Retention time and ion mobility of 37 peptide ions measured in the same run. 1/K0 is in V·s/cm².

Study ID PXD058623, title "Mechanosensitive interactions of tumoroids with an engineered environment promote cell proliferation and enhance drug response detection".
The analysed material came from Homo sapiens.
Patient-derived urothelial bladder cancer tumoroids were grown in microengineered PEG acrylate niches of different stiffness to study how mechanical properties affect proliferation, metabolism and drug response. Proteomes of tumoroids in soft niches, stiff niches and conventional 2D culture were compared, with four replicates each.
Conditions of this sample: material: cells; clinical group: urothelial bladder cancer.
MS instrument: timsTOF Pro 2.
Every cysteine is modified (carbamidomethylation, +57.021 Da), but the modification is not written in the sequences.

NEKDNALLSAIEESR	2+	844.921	29.9	1.042
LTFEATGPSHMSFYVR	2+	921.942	31.3	1.130
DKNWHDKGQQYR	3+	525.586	6.3	0.762
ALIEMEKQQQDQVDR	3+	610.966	16.5	0.801
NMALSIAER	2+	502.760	22.3	0.823
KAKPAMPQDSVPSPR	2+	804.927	10.5	1.014
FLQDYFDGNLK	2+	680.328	33.4	0.927
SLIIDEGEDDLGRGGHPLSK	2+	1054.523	23.8	1.188
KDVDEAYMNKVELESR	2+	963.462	18.5	1.095
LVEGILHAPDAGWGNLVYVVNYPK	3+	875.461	40.8	1.103
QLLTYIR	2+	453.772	26.1	0.786
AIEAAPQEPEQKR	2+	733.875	8.7	0.962
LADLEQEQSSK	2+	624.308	11.7	0.869
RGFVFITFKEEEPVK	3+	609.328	30.6	0.875
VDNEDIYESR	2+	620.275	12.9	0.877
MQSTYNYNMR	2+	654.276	15.2	0.903
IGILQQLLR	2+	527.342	39.5	0.821
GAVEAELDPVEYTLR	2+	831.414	33.8	1.042
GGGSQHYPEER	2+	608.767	6.1	0.854
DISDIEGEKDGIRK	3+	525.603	13.9	0.771
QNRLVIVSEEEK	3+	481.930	16.1	0.786
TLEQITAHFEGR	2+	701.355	26.8	0.975
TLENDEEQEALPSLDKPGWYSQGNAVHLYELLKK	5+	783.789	35.7	0.972
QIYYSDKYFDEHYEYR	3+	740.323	24.4	0.927
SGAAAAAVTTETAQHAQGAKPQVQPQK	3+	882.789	12.7	1.049
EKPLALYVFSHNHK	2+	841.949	22.6	1.114
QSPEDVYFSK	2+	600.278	20.0	0.879
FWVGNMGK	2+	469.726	26.4	0.776
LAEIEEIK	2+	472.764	20.2	0.796
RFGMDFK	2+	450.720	19.0	0.778
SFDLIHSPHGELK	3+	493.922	21.6	0.787
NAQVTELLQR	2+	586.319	24.4	0.853
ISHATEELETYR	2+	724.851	14.5	0.939
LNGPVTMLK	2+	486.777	24.2	0.813
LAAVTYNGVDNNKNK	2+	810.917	12.3	1.050
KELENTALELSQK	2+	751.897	17.8	0.960
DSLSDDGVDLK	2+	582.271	20.2	0.856